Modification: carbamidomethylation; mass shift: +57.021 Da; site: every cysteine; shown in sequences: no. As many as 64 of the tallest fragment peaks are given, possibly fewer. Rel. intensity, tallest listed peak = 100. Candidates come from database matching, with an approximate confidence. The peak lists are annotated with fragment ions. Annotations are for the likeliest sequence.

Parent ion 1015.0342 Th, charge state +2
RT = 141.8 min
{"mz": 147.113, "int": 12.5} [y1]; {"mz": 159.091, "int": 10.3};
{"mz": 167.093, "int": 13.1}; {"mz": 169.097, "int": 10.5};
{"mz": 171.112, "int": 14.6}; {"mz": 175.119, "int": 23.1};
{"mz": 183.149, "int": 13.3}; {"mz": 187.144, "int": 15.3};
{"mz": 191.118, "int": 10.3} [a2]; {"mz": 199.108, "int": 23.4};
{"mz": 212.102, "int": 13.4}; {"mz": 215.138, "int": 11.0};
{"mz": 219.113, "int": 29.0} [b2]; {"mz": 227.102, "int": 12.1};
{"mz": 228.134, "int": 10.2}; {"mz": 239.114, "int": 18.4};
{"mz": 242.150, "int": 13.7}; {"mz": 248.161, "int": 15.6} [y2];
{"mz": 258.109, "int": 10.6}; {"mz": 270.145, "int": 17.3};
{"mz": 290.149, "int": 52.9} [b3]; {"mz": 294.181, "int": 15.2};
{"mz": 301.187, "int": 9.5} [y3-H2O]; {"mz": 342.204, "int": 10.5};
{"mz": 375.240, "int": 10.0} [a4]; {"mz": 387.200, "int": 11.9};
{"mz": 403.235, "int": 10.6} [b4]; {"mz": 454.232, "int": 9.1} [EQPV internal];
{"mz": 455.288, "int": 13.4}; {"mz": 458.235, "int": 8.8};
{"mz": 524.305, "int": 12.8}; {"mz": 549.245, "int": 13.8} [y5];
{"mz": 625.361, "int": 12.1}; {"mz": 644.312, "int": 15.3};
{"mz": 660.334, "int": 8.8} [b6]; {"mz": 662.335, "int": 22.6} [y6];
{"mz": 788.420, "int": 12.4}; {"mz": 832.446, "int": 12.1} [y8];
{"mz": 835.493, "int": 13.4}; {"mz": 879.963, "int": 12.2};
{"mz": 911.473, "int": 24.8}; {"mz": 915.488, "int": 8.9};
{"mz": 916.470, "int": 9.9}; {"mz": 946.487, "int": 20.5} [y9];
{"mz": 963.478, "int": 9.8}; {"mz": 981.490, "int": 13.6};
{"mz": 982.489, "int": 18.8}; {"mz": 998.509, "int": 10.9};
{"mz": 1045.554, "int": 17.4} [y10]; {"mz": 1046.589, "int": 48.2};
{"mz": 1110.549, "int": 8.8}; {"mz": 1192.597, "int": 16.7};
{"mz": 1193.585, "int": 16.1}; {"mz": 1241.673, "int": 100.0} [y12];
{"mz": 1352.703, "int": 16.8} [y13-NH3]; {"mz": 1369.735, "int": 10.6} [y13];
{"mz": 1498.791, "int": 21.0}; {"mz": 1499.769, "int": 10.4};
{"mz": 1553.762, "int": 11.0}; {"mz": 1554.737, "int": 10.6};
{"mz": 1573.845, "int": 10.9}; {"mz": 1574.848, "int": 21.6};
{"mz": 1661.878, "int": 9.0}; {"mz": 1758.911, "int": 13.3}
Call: AFALQEQPVVNAVIDDATK, 0.99
Mods: none
Calculated mass: 2028.0528 Da
Precursor mass error: +0.5 ppm
Protein: Dihydrolipoyllysine-residue succinyltransferase component of 2-oxoglutarate dehydrogenase complex, mitochondrial (Dlst, Q9D2G2)
Species: Mus musculus
Peptide ends: one end was not made by the enzyme
Order not fixed by the main ion series: A1-F2, Q5-E6, P8-V9, A12-V13, D15-A17

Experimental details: The sample originates from Mus musculus. Sample details: genotype: wild type. Digestion enzyme: trypsin. Instrument: Q Exactive Plus, HCD.